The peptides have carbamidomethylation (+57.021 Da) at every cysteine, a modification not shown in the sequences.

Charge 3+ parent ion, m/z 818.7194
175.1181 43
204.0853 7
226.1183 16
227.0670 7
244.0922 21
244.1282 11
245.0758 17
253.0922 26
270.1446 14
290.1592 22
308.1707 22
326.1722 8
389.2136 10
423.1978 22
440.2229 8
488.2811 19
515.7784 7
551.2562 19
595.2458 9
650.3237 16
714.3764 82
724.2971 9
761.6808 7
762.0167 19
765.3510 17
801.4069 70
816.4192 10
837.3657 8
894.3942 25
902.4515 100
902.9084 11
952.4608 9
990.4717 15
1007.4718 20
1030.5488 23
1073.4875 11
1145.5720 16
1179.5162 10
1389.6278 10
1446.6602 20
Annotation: y1 +R 175.1181, y3 +VD 389.2136, y4 +V 488.2811, y6 +PE 714.3764, y7 +S 801.4069, y8 +T 902.4515, y9 +K 1030.5488, y9++ 515.7784, y10 +D 1145.5720, y13 +GDE 1446.6602, b3 +GLH 308.1707, b4 +D 423.1978, y18-H2O++ 1007.4718, b3-H2O 290.1592, internal-DE-H2O 227.0670, internal-DK 244.1282, internal-DE 245.0758, internal-HD 253.0922, internal-PEV 326.1722
Interpretation: GLHDEVDELGDEDKTSPEVVDR [90%]
Modifications: none; Theoretical neutral mass: 2453.1194 Da; Matched intensity: 67%; Backbone bonds with an ion: 11 of 21

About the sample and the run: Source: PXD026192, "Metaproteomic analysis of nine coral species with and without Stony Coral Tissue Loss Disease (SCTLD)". The sample: organism: Dichocoenia stokesii; material: coral nubbin (tissue with skeleton). The digest was prepared with trypsin. What were the spectra measured on? Orbitrap Fusion Lumos.